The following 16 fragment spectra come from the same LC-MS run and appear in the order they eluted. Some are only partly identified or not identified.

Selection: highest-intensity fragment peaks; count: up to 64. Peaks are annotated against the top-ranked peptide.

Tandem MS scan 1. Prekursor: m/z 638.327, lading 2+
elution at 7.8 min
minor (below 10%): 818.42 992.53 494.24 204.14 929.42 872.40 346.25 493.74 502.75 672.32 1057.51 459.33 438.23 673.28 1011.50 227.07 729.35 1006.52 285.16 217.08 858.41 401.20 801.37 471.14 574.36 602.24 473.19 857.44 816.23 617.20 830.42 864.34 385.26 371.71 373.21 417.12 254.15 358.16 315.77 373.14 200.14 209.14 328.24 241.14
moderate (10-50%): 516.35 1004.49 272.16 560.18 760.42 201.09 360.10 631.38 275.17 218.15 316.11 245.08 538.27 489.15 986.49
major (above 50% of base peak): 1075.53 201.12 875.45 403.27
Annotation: 200.14 [y2-H2O] | 201.09 [internal AE] | 201.12 [b2] | 217.08 [internal ED-CO] | 218.15 [y2] | 227.07 [internal ED-H2O] | 245.08 [internal ED] | 254.15 [b3-H2O] | 272.16 [b3] | 316.11 [internal AED] | 358.16 [internal EDI] | 360.10 [internal DED] | 371.71 [y6-H2O²⁺] | 373.21 [a4] | 385.26 [y3-H2O] | 401.20 [b4] | 403.27 [y3] | 438.23 [y7²⁺] | 473.19 [internal DEDI] | 489.15 [internal EDED] | 493.74 [y8-H2O²⁺] | 494.24 [y8-H2O²⁺ isotope] | 502.75 [y8²⁺] | 516.35 [y4] | 538.27 [y9²⁺] | 631.38 [y5] | 760.42 [y6] | 857.44 [y7-H2O] | 875.45 [y7] | 986.49 [y8-H2O] | 1004.49 [y8] | 1057.51 [y9-H2O] | 1075.53 [y9]
Top hit: SIAEDEDIK[Carbamidomethyl]AK (confidence 0.40); or SIAEDED[Carbamidomethyl]IKAK (confidence 0.15); or SIAEDE[Carbamidomethyl]DIKAK (confidence 0.10); or SIAEDEDIKAK[Carbamidomethyl] (confidence 0.10)
Same sequence; the site is what is uncertain.

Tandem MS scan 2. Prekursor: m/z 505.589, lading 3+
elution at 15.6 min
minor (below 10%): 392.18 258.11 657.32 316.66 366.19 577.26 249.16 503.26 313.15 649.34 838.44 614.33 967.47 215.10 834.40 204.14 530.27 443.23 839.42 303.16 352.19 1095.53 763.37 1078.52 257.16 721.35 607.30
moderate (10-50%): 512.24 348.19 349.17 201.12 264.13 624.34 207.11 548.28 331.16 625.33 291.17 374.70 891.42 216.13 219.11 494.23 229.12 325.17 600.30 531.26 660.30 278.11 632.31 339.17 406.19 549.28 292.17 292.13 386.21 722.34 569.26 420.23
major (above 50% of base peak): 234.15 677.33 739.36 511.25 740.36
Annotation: 201.12 [internal EV-CO] | 215.10 [internal VD] | 216.13 [y2-H2O] | 229.12 [internal EV] | 234.15 [y2] | 257.16 [internal KQ] | 258.11 [internal QE] | 264.13 [a2] | 278.11 [internal YN] | 292.13 [b2] | 292.17 [internal YK] | 331.16 [y3-NH3] | 339.17 [b5²⁺] | 348.19 [y3] | 386.21 [internal KQE] | 392.18 [internal DLY] | 420.23 [b3] | 494.23 [y4-NH3] | 511.25 [y4] | 530.27 [b4-H2O] | 531.26 [b4-NH3] | 548.28 [b4] | 607.30 [y5-NH3] | 624.34 [y5] | 632.31 [b10-H2O²⁺] | 660.30 [b5-NH3] | 677.33 [b5] | 721.35 [y6-H2O] | 722.34 [y6-NH3] | 739.36 [y6] | 838.44 [y7] | 891.42 [b7] | 967.47 [y8] | 1078.52 [y9-NH3] | 1095.53 [y9]
Top hit: [Carbamidomethyl]-AYKQEVDLYNSK (confidence 0.70)

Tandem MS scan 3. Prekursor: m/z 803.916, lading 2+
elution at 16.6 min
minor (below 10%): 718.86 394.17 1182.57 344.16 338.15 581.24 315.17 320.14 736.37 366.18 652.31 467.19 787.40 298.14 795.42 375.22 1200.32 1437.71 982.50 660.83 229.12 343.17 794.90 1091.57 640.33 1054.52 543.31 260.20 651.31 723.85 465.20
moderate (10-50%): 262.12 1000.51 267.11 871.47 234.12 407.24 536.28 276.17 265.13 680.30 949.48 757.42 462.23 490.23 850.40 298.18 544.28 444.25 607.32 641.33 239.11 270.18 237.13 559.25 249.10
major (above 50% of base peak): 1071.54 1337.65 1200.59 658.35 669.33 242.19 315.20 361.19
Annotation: 237.13 [internal VH] | 239.11 [internal HE-CO] | 242.19 [a2] | 249.10 [internal HE-H2O] | 267.11 [internal HE] | 270.18 [b2] | 276.17 [y2] | 320.14 [internal HEA-H2O] | 338.15 [internal HEA] | 366.18 [internal VHE] | 407.24 [b3] | 462.23 [y4] | 467.19 [internal HEAE] | 536.28 [b4] | 544.28 [y5-NH3] | 607.32 [b5] | 641.33 [y6-NH3] | 658.35 [y6] | 669.33 [y12²⁺] | 718.86 [y13²⁺] | 736.37 [b6] | 757.42 [y7] | 794.90 [p-H2O²⁺] | 850.40 [b7] | 871.47 [y8] | 949.48 [b8] | 982.50 [y9-H2O] | 1000.51 [y9] | 1054.52 [y10-NH3] | 1071.54 [y10] | 1182.57 [y11-H2O] | 1200.59 [y11] | 1337.65 [y12]
Top hit: [Carbamidomethyl]-LVHEAENVPVGETR (confidence 0.90)
Formula: C68H111N21O24; Monoisotopic mass: 1605.8111 Da; Intensity explained: 69%; Residues the ladder does not order: P9-V10, G11-E12, T13-R14

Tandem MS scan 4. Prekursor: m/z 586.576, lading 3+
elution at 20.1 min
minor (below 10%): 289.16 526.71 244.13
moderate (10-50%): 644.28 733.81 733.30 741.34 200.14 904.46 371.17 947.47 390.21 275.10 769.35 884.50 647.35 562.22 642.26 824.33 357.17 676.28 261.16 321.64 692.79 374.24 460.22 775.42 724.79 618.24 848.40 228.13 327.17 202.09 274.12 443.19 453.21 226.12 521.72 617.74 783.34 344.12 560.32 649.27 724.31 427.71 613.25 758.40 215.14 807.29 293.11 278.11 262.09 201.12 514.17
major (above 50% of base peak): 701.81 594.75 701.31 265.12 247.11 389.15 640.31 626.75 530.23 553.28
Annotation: 265.12 [a2] | 275.10 [b2-H2O] | 289.16 [y2] | 293.11 [b2] | 389.15 [b3-H2O] | 390.21 [y3] | 526.71 [y8²⁺] | 530.23 [y9-CH4SO²⁺] | 553.28 [y4] | 562.22 [y9²⁺] | 594.75 [y10-CH4SO²⁺] | 617.74 [y10-H2O²⁺] | 618.24 [b5-NH3] | 626.75 [y10²⁺] | 640.31 [y5] | 644.28 [y11-CH4SO²⁺] | 676.28 [y11²⁺] | 701.31 [y12-CH4SO²⁺] | 701.81 [y12-CH4SO²⁺ isotope] | 724.79 [y12-NH3²⁺] | 733.30 [y12²⁺] | 733.81 [y12²⁺ isotope]
Top hit: EYNVEANM[Oxidation]ESYTNR, carrying a sodium ion in place of a proton (+21.982 Da) at an undetermined site (confidence 0.90)

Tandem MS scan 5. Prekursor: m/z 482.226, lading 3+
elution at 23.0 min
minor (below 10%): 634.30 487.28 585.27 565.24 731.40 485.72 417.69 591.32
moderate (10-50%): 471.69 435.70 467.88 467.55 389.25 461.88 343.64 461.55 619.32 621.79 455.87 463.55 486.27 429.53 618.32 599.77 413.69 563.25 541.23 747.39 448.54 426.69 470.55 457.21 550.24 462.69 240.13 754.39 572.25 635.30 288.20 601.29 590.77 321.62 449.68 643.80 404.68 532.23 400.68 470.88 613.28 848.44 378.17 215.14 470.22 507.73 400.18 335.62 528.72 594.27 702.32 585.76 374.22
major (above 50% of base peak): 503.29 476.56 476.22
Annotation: nothing assigned
Top hit: unassigned

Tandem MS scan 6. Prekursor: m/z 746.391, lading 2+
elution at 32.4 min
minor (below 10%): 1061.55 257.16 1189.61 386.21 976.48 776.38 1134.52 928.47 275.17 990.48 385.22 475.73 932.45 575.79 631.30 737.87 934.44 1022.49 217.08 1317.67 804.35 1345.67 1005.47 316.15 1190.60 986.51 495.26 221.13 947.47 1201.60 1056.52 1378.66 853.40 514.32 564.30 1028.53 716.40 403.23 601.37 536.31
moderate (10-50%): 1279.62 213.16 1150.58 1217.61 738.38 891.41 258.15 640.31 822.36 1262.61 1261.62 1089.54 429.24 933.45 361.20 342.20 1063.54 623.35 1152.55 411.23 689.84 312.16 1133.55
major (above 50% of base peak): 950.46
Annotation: 213.16 [b2] | 217.08 [internal ES] | 257.16 [y2-H2O] | 258.15 [y2-NH3] | 275.17 [y2] | 316.15 [internal VES] | 342.20 [b3] | 385.22 [y3-H2O] | 386.21 [y3-NH3] | 403.23 [y3] | 411.23 [b4-H2O] | 429.24 [b4] | 475.73 [y8²⁺] | 575.79 [y10²⁺] | 601.37 [y5] | 631.30 [y11-H2O²⁺] | 640.31 [y11²⁺] | 689.84 [y12²⁺] | 716.40 [y6] | 737.87 [p-NH3²⁺] | 776.38 [b7] | 853.40 [y7] | 891.41 [b8] | 932.45 [y8-H2O] | 950.46 [y8] | 990.48 [b9] | 1061.55 [a10] | 1063.54 [y9] | 1089.54 [b10] | 1133.55 [y10-NH3] | 1150.58 [y10] | 1189.61 [a11] | 1217.61 [b11] | 1261.62 [y11-H2O] | 1262.61 [y11-H2O isotope] | 1279.62 [y11] | 1317.67 [a12] | 1345.67 [b12]
Top hit: LVESLPDDVVQQK, carrying a sodium ion in place of a proton (+21.982 Da) at an undetermined site (confidence 0.90)

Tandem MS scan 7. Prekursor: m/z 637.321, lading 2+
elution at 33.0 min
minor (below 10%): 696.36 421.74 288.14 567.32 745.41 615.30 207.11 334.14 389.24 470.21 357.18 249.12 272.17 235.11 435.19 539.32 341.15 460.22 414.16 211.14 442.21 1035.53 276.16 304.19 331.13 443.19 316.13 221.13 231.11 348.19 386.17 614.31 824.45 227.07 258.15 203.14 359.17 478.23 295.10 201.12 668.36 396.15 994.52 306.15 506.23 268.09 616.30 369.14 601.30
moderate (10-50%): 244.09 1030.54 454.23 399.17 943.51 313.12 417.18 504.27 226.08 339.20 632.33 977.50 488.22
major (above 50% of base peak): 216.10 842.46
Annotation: 211.14 [internal PL] | 216.10 [a2] | 226.08 [b2-H2O] | 244.09 [b2] | 258.15 [y2-H2O] | 276.16 [y2] | 313.12 [b3-H2O] | 331.13 [b3] | 339.20 [internal PLQ] | 357.18 [internal LQD] | 389.24 [y3] | 414.16 [b4-H2O] | 421.74 [y7²⁺] | 454.23 [internal PLQD] | 504.27 [y4] | 614.31 [y5-H2O] | 615.30 [y5-NH3] | 632.33 [y5] | 696.36 [internal PLQDLE] | 745.41 [y6] | 824.45 [y7-H2O] | 842.46 [y7] | 943.51 [y8] | 1030.54 [y9]
Top hit: [Carbamidomethyl]-DASTPLQDLEK (confidence 0.45); or D[Carbamidomethyl]ASTPLQDLEK (confidence 0.25)
Same sequence; the site is what is uncertain.

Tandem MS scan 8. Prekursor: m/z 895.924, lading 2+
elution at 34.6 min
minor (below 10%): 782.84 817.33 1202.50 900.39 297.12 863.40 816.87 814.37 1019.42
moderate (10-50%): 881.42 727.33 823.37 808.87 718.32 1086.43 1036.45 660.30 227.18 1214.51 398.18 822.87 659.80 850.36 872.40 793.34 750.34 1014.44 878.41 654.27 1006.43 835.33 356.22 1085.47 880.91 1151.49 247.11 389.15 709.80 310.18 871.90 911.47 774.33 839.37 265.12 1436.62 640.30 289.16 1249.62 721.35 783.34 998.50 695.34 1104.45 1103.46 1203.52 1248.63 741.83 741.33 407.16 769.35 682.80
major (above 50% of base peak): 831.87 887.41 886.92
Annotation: 227.18 [b2] | 310.18 [y2] | 356.22 [b3] | 682.80 [y11²⁺] | 709.80 [y12-NH3²⁺] | 718.32 [y12²⁺] | 774.33 [y13-NH3²⁺] | 782.84 [y13²⁺] | 783.34 [y13²⁺ isotope] | 886.92 [p-H2O²⁺] | 887.41 [p-NH3²⁺] | 911.47 [y7] | 998.50 [y8] | 1151.49 [y9]
Top hit: LIEANVDSPNVQYYK, carrying a potassium ion in place of a proton (+37.956 Da) at an undetermined site (confidence 0.90)

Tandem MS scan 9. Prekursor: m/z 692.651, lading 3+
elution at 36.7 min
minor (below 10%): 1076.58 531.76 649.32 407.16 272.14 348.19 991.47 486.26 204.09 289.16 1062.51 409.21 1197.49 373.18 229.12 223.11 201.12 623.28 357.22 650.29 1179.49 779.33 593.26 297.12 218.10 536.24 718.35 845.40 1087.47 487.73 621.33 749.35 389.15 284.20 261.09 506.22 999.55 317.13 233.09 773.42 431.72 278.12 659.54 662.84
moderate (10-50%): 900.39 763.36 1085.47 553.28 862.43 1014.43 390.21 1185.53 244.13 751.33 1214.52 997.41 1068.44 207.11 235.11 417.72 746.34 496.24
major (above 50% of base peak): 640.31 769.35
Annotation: 201.12 [internal VE-CO] | 229.12 [internal VE] | 233.09 [internal ME-CO] | 244.13 [internal GK[Carboxymethyl]] | 261.09 [internal ME] | 272.14 [y2-NH3] | 278.12 [internal YN] | 289.16 [y2] | 317.13 [internal ANM] | 357.22 [b3] | 373.18 [b6-H2O²⁺] | 389.15 [internal EYN-H2O] | 390.21 [y3] | 407.16 [internal EYN] | 431.72 [b7²⁺] | 486.26 [b4] | 487.73 [b8-NH3²⁺] | 496.24 [b8²⁺] | 506.22 [internal EYNV] | 531.76 [b9²⁺] | 536.24 [internal GK[Carboxymethyl]EY] | 553.28 [y4] | 593.26 [internal K[Carboxymethyl]EYN] | 621.33 [a5] | 623.28 [y5-NH3] | 640.31 [y5] | 649.32 [b5] | 746.34 [b6-NH3] | 751.33 [y6-H2O] | 763.36 [b6] | 769.35 [y6] | 845.40 [b7-NH3] | 862.43 [b7] | 900.39 [y7] | 991.47 [b8] | 997.41 [y8-NH3] | 1014.43 [y8] | 1062.51 [b9] | 1068.44 [y9-NH3] | 1085.47 [y9] | 1197.49 [y10-NH3] | 1214.52 [y10]
Top hit: IGK[Carboxymethyl]EYNVEANMESYTNR (confidence 0.60)

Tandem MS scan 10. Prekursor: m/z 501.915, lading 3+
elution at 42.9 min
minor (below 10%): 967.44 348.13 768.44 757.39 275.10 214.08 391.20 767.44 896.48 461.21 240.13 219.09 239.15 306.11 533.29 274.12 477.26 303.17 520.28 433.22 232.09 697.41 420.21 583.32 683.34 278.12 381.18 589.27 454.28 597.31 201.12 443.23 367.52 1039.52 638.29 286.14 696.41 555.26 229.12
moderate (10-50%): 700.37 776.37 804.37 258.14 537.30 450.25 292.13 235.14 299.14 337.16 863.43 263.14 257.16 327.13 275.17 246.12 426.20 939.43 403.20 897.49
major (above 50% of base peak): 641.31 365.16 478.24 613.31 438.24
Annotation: 235.14 [internal YV-CO] | 257.16 [y2-H2O] | 258.14 [y2-NH3] | 263.14 [internal YV] | 275.17 [y2] | 292.13 [internal YQ] | 299.14 [internal YY-CO] | 327.13 [internal YY] | 337.16 [a3] | 348.13 [b3-NH3] | 365.16 [b3] | 391.20 [internal VYQ] | 426.20 [internal YYV] | 438.24 [y3] | 450.25 [a4] | 461.21 [b4-NH3] | 478.24 [b4] | 520.28 [y4-NH3] | 537.30 [y4] | 589.27 [internal YYYV] | 613.31 [a5] | 641.31 [b5] | 683.34 [y5-NH3] | 700.37 [y5] | 776.37 [a6] | 804.37 [b6] | 863.43 [y6] | 939.43 [a7] | 967.44 [b7]
Top hit: RGEIYYYVYQK + a sodium ion in place of a proton (+21.982 Da) (site open) (confidence 0.90)

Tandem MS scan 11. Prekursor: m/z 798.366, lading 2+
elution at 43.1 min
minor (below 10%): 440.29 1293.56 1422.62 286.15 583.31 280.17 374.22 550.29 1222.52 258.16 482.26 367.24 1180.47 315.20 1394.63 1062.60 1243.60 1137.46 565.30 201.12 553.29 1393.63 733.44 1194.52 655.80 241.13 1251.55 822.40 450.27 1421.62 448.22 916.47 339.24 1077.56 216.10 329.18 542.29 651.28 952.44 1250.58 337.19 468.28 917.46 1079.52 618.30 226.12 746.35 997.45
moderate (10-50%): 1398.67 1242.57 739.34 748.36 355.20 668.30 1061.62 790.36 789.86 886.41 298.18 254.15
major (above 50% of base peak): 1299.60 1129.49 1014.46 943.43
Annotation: nothing assigned
Top hit: none found

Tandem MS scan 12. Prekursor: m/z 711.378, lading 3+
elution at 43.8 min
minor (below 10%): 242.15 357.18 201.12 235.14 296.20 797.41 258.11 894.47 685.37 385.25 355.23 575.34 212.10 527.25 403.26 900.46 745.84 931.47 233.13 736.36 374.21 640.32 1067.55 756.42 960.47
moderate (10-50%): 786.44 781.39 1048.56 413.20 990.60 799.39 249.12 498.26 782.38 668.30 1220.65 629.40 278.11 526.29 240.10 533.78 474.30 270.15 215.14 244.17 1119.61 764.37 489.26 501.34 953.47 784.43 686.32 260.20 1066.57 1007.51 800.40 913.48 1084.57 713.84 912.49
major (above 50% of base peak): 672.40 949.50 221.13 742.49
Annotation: 212.10 [internal NP] | 215.14 [internal IT] | 240.10 [b2-H2O] | 258.11 [b2] | 260.20 [y2] | 270.15 [internal PTA] | 278.11 [internal YN] | 357.18 [internal NEL] | 385.25 [y3-H2O] | 403.26 [y3] | 413.20 [internal PTAE[Methyl]] | 474.30 [y4] | 526.29 [internal PTAE[Methyl]I] | 533.78 [b10-H2O²⁺] | 575.34 [y5] | 668.30 [b6-H2O] | 672.40 [y6] | 686.32 [b6] | 781.39 [b7-H2O] | 786.44 [y7] | 799.39 [b7] | 894.47 [b8-H2O] | 912.49 [b8] | 913.48 [b8 isotope] | 949.50 [y8] | 1048.56 [y9] | 1066.57 [p²⁺] | 1084.57 [b10] | 1119.61 [y10] | 1220.65 [y11]
Top hit: EQGKNELITAVYNPTAE[Methyl]IK (confidence 0.90)
Formula: C94H154N24O32; Monoisotopic mass: 2131.1161 Da; Intensity explained: 56%; Residues the ladder does not order: E1-Q2, G3-E6, I18-K19

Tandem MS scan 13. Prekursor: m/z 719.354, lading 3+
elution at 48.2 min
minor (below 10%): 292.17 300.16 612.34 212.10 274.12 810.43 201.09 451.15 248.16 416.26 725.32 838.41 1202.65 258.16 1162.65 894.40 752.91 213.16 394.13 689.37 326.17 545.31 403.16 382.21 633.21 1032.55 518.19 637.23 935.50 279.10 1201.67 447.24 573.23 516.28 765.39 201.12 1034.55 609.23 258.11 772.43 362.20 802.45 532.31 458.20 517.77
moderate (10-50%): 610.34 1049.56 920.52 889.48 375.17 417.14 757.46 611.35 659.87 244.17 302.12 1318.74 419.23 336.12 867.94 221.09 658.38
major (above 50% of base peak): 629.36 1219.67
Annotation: 201.09 [b2] | 221.09 [internal GY] | 248.16 [y2] | 258.11 [b3] | 274.12 [internal DW-CO] | 279.10 [internal YD] | 292.17 [internal YK] | 300.16 [internal GLE] | 302.12 [internal DW] | 336.12 [internal GYD] | 362.20 [y3] | 382.21 [internal PLGN] | 394.13 [internal YDD] | 403.16 [b4-H2O] | 417.14 [internal DDW] | 419.23 [y4] | 451.15 [internal GYDD] | 458.20 [internal DWVG] | 516.28 [y9-H2O²⁺] | 518.19 [b5-H2O] | 532.31 [y5] | 610.34 [y11²⁺] | 611.35 [y6-H2O] | 612.34 [y6-NH3] | 629.36 [y6] | 633.21 [b6-H2O] | 659.87 [y12²⁺] | 752.91 [y13²⁺] | 757.46 [y7] | 810.43 [y14²⁺] | 867.94 [y15²⁺] | 920.52 [y8] | 1049.56 [y9] | 1162.65 [y10] | 1201.67 [y11-H2O] | 1202.65 [y11-NH3] | 1219.67 [y11] | 1318.74 [y12]
Top hit: EAGYDDWVGLEYKPLGNTK isolated at M+1 (confidence 0.99)
Formula: C98H143N23O32; Monoisotopic mass: 2154.0269 Da; Intensity explained: 72%; Residues the ladder does not order: E1-A2, T18-K19

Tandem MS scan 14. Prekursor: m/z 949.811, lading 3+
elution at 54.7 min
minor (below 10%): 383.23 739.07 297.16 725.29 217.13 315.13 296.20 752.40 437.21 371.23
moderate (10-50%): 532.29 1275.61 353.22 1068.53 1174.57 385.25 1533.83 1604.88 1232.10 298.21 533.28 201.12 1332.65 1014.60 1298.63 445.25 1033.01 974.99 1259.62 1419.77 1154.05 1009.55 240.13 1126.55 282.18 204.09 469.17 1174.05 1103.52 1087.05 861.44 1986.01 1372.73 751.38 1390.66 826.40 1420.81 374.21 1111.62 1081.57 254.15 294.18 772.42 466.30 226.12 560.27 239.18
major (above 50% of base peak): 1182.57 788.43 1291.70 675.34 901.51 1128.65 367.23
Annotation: 201.12 [internal LS] | 298.21 [b3] | 367.23 [b4-H2O] | 374.21 [y3] | 385.25 [b4] | 445.25 [y4] | 466.30 [b5-H2O] | 532.29 [y5] | 675.34 [y6] | 788.43 [y7] | 901.51 [y8] | 974.99 [y17²⁺] | 1014.60 [y9] | 1087.05 [b21²⁺] | 1111.62 [y10-NH3] | 1128.65 [y10] | 1154.05 [y21²⁺] | 1174.05 [y22-NH3²⁺] | 1182.57 [y22²⁺] | 1232.10 [y23²⁺] | 1275.61 [y24²⁺] | 1291.70 [y11] | 1533.83 [y13] | 1604.88 [y14]
Top hit: ALLSVGGDADNDDANKYNLLLE[Methyl]SAQAR (confidence 0.90)
Formula: C120H195N35O45; Monoisotopic mass: 2846.4046 Da; Intensity explained: 61%; Residues the ladder does not order: A1-L3, G7-D10, N11-D13, N15-K16, Q25-R27

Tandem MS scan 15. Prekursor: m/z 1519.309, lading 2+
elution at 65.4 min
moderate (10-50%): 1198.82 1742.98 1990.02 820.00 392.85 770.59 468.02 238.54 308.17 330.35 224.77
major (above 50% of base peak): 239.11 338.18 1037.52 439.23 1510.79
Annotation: 239.11 [b2] | 338.18 [b3] | 439.23 [b4] | 1037.52 [y8] | 1742.98 [b16] | 1990.02 [y16]
Top hit: THVTPAVLQVEINLNLQQPSLLEYC[Carbamidomethyl]R isolated at M+2 (confidence 0.60)

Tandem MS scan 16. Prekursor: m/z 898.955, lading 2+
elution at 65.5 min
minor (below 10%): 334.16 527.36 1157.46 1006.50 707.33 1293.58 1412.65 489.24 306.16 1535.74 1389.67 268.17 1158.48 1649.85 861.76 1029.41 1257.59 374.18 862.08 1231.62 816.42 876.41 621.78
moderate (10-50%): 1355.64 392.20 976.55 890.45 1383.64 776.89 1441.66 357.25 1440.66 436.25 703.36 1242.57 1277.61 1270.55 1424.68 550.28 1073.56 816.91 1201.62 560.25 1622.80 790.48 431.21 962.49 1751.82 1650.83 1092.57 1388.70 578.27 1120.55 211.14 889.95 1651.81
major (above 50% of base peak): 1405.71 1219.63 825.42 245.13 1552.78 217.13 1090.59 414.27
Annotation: 211.14 [internal PL] | 217.13 [a2] | 245.13 [b2] | 268.17 [internal IGP] | 306.16 [internal FW-CO] | 334.16 [internal FW] | 357.25 [y3] | 374.18 [b3-H2O] | 392.20 [b3] | 414.27 [y4] | 431.21 [internal PFW] | 527.36 [y5] | 550.28 [a4] | 560.25 [internal PFWE] | 578.27 [b4] | 703.36 [y12²⁺] | 707.33 [b5] | 776.89 [y13²⁺] | 816.42 [y14-H2O²⁺] | 816.91 [y14-NH3²⁺] | 825.42 [y14²⁺] | 889.95 [p-H2O²⁺] | 890.45 [p-NH3²⁺] | 976.55 [y9] | 1029.41 [b8] | 1073.56 [y10-NH3] | 1090.59 [y10] | 1157.46 [b9] | 1201.62 [y11-H2O] | 1219.63 [y11] | 1242.57 [a10] | 1270.55 [b10] | 1355.64 [a11] | 1383.64 [b11] | 1388.70 [y12-NH3] | 1405.71 [y12] | 1412.65 [a12] | 1440.66 [b12] | 1441.66 [b12 isotope] | 1535.74 [y13-NH3] | 1552.78 [y13]
Top hit: FPFWENGEQLIGPLK plus a sodium ion in place of a proton (+21.982 Da), site not determined (confidence 0.90)

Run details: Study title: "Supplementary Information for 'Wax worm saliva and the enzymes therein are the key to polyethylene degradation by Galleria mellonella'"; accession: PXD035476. The sample material stems from Galleria mellonella. Experimental condition: material: saliva; time: larva; medium: beeswax. The sample was digested using trypsin. Tandem mass spectra were obtained on Q Exactive HF.